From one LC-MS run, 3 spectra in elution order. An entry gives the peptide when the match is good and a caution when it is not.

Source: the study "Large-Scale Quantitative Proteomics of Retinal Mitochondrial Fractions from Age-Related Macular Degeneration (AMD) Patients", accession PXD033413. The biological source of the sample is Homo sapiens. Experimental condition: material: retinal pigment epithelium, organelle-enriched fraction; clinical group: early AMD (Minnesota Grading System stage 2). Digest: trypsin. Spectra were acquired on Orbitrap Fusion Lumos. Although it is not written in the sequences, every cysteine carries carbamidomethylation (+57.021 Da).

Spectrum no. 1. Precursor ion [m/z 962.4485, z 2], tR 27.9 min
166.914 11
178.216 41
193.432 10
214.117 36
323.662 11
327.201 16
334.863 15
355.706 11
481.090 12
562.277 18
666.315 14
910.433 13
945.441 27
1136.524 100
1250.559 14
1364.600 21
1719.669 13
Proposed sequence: unknown

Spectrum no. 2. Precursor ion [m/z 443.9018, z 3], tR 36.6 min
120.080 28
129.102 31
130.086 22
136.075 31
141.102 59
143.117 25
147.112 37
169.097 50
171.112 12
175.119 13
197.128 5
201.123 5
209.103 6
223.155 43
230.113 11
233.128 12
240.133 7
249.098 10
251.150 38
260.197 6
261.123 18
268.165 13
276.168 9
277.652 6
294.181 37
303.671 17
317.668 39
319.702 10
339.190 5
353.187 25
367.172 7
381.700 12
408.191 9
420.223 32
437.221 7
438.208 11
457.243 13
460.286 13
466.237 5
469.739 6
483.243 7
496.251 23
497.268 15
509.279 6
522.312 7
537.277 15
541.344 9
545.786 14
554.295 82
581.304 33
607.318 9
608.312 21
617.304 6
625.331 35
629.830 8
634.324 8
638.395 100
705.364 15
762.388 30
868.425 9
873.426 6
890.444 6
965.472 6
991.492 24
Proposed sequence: no confident match

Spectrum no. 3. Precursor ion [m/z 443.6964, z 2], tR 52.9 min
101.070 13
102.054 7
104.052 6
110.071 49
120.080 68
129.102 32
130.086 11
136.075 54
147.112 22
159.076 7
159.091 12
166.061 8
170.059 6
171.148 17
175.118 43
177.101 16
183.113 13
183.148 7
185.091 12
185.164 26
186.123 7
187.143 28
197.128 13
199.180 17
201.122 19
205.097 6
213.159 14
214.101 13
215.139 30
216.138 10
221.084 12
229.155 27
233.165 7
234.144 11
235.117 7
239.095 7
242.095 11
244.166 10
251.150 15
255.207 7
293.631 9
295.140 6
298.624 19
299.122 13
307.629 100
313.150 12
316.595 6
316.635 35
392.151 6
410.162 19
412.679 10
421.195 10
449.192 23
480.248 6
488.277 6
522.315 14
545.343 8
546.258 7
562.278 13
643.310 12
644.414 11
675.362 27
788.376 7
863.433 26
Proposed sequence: no confident match